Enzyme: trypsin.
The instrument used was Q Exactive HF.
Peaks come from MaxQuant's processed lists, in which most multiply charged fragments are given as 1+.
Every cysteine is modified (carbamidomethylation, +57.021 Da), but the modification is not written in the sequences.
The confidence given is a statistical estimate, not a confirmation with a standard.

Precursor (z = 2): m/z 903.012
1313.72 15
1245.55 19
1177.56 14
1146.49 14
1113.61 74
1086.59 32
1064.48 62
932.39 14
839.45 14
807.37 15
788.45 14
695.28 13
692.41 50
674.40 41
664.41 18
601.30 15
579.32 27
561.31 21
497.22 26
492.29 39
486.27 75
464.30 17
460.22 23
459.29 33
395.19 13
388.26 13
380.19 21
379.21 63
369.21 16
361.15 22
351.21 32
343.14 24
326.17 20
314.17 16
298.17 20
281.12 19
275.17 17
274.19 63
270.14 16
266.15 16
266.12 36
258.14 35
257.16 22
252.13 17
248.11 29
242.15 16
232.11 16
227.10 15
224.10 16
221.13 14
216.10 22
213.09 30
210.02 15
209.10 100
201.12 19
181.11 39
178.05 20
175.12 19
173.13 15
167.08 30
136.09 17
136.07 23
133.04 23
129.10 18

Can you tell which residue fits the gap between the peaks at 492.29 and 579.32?
The residue matching the gap of 87.03 is serine (S), residue mass 87.03.

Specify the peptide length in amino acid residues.
The peptide is 17 residues long.

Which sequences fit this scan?
HAGLLSLPDISLEALQK
How sure: 99%

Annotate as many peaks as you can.
275.17,y2
388.26,y3
459.29,y4
788.45,y7
1113.61,y10
1313.72,y12
209.10,b2
266.12,b3
379.21,b4
492.29,b5
579.32,b6
692.41,b7
129.10,y1-H2O
257.16,y2-H2O
258.14,y2-NH3
248.11,b3-H2O
561.31,b6-H2O
674.40,b7-H2O
1086.59,b11-H2O
181.11,a2
351.21,a4
464.30,a5
664.41,a7
173.13,int LS-CO
201.12,int LS
213.09,int PD
242.15,int LQ
298.17,int SLP
326.17,int LPD

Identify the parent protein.
Interferon-inducible GTPase 5 (Irgc, Q8C262), residues 241 to 257.